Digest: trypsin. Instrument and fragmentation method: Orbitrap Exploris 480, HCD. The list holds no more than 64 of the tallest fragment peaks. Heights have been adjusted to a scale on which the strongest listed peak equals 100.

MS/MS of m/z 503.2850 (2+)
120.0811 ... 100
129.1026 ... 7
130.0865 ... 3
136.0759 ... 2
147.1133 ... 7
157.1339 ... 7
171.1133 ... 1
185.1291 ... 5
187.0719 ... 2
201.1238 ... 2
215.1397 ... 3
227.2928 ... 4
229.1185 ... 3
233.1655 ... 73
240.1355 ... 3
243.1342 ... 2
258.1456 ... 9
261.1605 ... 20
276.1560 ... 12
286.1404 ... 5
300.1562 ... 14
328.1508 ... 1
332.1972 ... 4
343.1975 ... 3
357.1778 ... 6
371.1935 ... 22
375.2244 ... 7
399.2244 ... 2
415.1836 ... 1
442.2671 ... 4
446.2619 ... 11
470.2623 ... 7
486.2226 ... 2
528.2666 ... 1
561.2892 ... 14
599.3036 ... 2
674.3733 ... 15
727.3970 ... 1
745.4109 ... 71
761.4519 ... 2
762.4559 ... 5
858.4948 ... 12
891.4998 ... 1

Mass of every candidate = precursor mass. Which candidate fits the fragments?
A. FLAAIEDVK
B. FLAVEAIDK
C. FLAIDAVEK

Candidate C: FLAIDAVEK. Series b and y, matched ions: 6 for A, 8 for B and 10 for C.

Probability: 99%
Fragment annotation: 120.08 -> immonium F, 129.10 -> y(1)-H2O, 130.09 -> y(1)-NH3, 147.11 -> y(1), 157.13 -> int(LA-CO), 171.11 -> int(AV), 185.13 -> int(LA), 187.07 -> int(DA), 201.12 -> int(ID-CO), 229.12 -> int(ID), 233.17 -> a(2), 258.15 -> y(2)-H2O, 261.16 -> b(2), 276.16 -> y(2), 286.14 -> int(DAV), 300.16 -> int(AID), 332.20 -> b(3), 371.19 -> int(AIDA), 375.22 -> y(3), 399.22 -> int(IDAV), 415.18 -> int(DAVE), 446.26 -> y(4), 561.29 -> y(5), 674.37 -> y(6), 727.40 -> y(7)-H2O, 745.41 -> y(7), 858.49 -> y(8)